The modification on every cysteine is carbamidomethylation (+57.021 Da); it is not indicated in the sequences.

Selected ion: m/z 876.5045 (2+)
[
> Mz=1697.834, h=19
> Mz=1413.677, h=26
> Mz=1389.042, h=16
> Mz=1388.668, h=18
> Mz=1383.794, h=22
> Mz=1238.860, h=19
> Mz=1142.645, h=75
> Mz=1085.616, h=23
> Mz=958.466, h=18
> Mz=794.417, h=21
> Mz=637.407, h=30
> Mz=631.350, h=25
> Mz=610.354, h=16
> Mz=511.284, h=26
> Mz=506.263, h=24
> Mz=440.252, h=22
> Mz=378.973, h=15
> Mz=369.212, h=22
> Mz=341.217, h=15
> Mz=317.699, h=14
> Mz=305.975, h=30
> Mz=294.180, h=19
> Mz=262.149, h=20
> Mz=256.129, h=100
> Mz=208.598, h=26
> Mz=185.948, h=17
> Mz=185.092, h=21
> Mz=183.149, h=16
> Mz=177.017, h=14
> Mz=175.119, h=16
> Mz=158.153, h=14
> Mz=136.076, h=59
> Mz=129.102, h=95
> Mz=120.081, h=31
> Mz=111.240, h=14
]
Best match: SPAIAAVGPIKQLPDFK (confident, 99%)
PTMs: none
Error: -2.1 ppm
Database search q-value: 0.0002
From protein: Mitochondrial-processing peptidase subunit beta (PMPCB, O75439)
Observed mass: 1750.994 Da
Residues whose order the peaks leave open: S1-P2, G8-L13, P14-D15, F16-K17
Fragment matches:
[
> Mz=1697.834, h=19, ann=?
> Mz=1413.677, h=26, ann=?
> Mz=1389.042, h=16, ann=?
> Mz=1388.668, h=18, ann=?
> Mz=1383.794, h=22, ann=y13
> Mz=1238.860, h=19, ann=?
> Mz=1142.645, h=75, ann=y10
> Mz=1085.616, h=23, ann=?
> Mz=958.466, h=18, ann=?
> Mz=794.417, h=21, ann=?
> Mz=637.407, h=30, ann=?
> Mz=631.350, h=25, ann=?
> Mz=610.354, h=16, ann=b7
> Mz=511.284, h=26, ann=b6
> Mz=506.263, h=24, ann=y4
> Mz=440.252, h=22, ann=b5
> Mz=378.973, h=15, ann=?
> Mz=369.212, h=22, ann=b4
> Mz=341.217, h=15, ann=a4
> Mz=317.699, h=14, ann=?
> Mz=305.975, h=30, ann=?
> Mz=294.180, h=19, ann=y2
> Mz=262.149, h=20, ann=?
> Mz=256.129, h=100, ann=b3
> Mz=208.598, h=26, ann=?
> Mz=185.948, h=17, ann=?
> Mz=185.092, h=21, ann=b2
> Mz=183.149, h=16, ann=?
> Mz=177.017, h=14, ann=?
> Mz=175.119, h=16, ann=?
> Mz=158.153, h=14, ann=?
> Mz=136.076, h=59, ann=?
> Mz=129.102, h=95, ann=y1-H2O
> Mz=120.081, h=31, ann=immonium F
> Mz=111.240, h=14, ann=?
]

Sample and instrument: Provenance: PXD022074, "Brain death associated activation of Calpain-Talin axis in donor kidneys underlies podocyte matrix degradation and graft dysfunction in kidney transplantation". The sample material stems from Homo sapiens. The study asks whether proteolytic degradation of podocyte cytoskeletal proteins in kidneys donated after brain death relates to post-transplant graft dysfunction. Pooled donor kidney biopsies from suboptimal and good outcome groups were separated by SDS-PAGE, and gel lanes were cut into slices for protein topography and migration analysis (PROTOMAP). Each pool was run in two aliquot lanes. Sample details: run type: fraction series; material: kidney cortex biopsy, pooled; fraction: gel slice 14. The protease used was trypsin. Instrument of acquisition: Q Exactive HF.